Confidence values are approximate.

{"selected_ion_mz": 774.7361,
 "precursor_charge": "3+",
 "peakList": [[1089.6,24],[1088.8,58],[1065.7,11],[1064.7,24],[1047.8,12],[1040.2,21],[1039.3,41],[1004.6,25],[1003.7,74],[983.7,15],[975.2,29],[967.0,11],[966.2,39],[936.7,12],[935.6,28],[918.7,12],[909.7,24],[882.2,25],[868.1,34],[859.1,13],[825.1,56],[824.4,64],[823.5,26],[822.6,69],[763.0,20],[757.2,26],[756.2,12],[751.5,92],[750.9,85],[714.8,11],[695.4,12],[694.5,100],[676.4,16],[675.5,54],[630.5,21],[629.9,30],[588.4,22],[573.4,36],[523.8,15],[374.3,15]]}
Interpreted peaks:
  374.3 y4
  588.4 y6
  675.5 y7
  822.6 y8
  935.6 y9
  1064.7 y10
  523.8 b10^2
  573.4 b11^2
  629.9 b12^2
  694.5 b13^2
  750.9 b14^2
  824.4 b15^2
  868.1 b16^2
  918.7 b17^2
  975.2 b18^2
  1003.7 b19^2
  1039.3 b20^2
  1088.8 b21^2
  859.1 b16-H2O^2
  909.7 b17-H2O^2
  966.2 b18-H2O^2
  676.4 y7+i
  823.5 y8+i
  936.7 y9+i
  1065.7 y10+i
Interpretation: NLHHGVSADDVLELFSTLGAVK [confident, 99%]
Modifications: none
Monoisotopic mass: 2321.2016 Da
Error: -6.5 ppm
Matched intensity: 71%
Organism: Chlamydomonas reinhardtii
Neutral mass: 2321.186 Da
Order not fixed by the main ion series: N1-D10

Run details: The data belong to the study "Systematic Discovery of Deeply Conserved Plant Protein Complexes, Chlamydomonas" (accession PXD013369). Origin (species): Chlamydomonas reinhardtii. The sample: run type: fraction series; strain: UTEX 2337 (cell wall-less); material: whole cells; extract: nuclear extract (CelLytic PN kit); method: size exclusion fractionation (BioSep-SEC-s4000), Orbitrap Fusion; fraction: 34. Digestion was done with trypsin. Fragment masses are of low resolution, good to about 0.5 m/z.